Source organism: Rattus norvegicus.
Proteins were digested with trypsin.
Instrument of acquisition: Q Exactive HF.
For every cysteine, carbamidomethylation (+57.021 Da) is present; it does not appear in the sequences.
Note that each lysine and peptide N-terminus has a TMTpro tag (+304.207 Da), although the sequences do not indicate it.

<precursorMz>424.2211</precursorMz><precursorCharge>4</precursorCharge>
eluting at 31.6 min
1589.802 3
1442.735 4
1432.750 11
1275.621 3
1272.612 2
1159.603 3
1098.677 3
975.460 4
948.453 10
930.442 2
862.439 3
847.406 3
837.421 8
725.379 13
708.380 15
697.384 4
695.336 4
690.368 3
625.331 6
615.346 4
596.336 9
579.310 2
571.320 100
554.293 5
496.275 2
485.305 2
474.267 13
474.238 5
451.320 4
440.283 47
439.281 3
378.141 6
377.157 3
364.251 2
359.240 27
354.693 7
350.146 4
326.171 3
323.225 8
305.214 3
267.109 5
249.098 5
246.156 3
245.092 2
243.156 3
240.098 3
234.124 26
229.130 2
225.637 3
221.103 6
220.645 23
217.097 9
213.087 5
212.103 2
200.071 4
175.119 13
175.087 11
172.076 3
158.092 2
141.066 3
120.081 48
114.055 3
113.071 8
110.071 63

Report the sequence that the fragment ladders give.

Given a precursor m/z of 424.2211 and a charge of 4+, the neutral mass equals 1692.855 Da.

y series, C-terminal residue first, counted from water plus a proton (19.018):
y1 175.119: +156.101 = R
y2 246.156: +71.037 = A
y3 359.240: +113.084 = L/I
y4 474.267: +115.027 = D
y5 571.320: +97.053 = P
y6 708.380: +137.060 = H
y7 837.421: +129.041 = E
y ion 1275.621: +438.200 = an unassigned stretch
Gap between the last y ion and the whole peptide (MH+): 418.24 = N with the terminal +304.21

These singly charged ions give only part of the sequence: N<438.200>EHPDLAR. Any L could be I.

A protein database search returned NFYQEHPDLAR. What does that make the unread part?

438.200 Da is FYQ, whose residues add up to 438.190.
Total: 1692.854 Da calculated, 1692.855 Da from the precursor.

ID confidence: near certain, 99%
Identified fragments: y1 175.12; y2 246.16; y3 359.24; y4 474.27; y5 571.32; y6 708.38; y6++ 354.69; y7 837.42; y10 1275.62; y1-NH3 158.09; y2-NH3 229.13; y5-NH3 554.29; y6-H2O 690.37; y8-NH3 948.45; y8-H2O++ 474.24; int(PD) 213.09; int(EH-H2O) 249.10; int(EH) 267.11; int(PDL) 326.17; int(HPD) 350.15; immonium H 110.07; immonium F 120.08; whole tag 305.21